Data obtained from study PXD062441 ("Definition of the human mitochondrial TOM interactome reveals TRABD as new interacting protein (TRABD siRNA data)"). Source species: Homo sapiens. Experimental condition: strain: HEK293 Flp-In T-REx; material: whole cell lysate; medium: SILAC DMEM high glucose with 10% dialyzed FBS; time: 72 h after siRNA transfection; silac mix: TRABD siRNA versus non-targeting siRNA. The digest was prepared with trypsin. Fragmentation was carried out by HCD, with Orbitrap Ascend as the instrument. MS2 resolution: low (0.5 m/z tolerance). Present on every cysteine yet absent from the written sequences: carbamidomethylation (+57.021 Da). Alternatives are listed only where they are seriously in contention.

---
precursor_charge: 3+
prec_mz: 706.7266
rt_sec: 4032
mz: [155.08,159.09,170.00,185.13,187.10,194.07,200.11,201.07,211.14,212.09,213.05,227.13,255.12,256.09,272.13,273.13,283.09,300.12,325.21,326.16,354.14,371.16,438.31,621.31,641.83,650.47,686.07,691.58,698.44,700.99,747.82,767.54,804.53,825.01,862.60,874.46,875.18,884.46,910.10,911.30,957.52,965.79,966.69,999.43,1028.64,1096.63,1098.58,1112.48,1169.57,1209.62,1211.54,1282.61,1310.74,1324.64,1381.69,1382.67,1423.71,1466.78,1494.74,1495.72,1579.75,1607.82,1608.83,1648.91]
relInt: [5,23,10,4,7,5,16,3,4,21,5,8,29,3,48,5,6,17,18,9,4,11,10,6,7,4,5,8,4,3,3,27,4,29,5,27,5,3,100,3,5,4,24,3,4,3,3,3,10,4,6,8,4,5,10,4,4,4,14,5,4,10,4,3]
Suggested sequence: WLAVDYENVR[+10.0083]PDIVLLGK[+8.0142] (99%)
Calculated monoisotopic mass: 2117.1640 Da; Bond coverage: 14 of 17; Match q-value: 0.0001; Taxon: Homo sapiens; Precursor neutral mass: 2117.158 Da; Stretches of unproven order: N8-V9, P11-D12, I13-V14
Assigned peaks: 155.08 -> y1 | 212.09 -> y2 | 325.21 -> y3 | 438.31 -> y4 | 650.47 -> y6 | 862.60 -> y8 | 1028.64 -> y9 | 621.31 -> y11++ | 686.07 -> y12++ | 767.54 -> y13++ | 1648.91 -> y14 | 825.01 -> y14++ | 874.46 -> y15++ | 910.10 -> y16++ | 966.69 -> y17++ | 300.12 -> b2 | 371.16 -> b3 | 194.07 -> y2-H2O | 957.52 -> y17-H2O++ | 272.13 -> a2 | 159.09 -> Imm-W